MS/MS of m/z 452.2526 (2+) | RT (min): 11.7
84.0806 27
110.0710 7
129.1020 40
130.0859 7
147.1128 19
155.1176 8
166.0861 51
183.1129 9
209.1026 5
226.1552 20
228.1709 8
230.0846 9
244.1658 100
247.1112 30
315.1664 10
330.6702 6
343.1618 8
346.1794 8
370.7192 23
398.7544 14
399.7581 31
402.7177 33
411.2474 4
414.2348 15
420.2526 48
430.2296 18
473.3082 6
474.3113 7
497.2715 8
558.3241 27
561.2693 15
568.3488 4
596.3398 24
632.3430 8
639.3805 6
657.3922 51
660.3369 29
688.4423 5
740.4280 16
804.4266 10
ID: VM(ox)VKGEPK
Estimated probability: 99%
Alternatives: none
PTMs: oxidation on M2; Monoisotopic mass: 902.4895 Da; Explained intensity: 76%; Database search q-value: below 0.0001; Neutral mass: 902.491 Da; Residues whose order the peaks leave open: G5-E6
Identified fragments: 244.17 is y2+, 657.39 is y6+, 420.25 is parent-CH4SO++, 129.10 is y1-H2O+, 402.72 is y7++, 247.11 is b2+, 660.34 is b6+, 558.32 is y5+, 84.08 is imm K-NH3, 596.34 is b6-CH4SO+, 370.72 is y7-CH4SO++, 226.16 is y2-H2O+, 147.11 is y1+, 430.23 is y4+, 740.43 is y7-CH4SO+, 414.23 is int VKGE, 315.17 is int KGE, 804.43 is y7+, 183.11 is b2-CH4SO+, 632.34 is a6+, 346.18 is b3+, 228.17 is int VK, 130.09 is y1-NH3+, 330.67 is b6++, 639.38 is y6-H2O+

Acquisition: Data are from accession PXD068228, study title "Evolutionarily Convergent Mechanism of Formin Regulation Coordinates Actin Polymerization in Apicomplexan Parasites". The sample analysed here came from Toxoplasma gondii ME49. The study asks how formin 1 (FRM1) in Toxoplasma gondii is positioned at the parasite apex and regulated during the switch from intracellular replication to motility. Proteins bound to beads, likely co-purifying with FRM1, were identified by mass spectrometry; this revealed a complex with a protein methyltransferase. Recorded for this sample: strain: ME49; extract: in-gel tryptic digest. Digestion enzyme: trypsin. Spectrometer: Orbitrap Eclipse.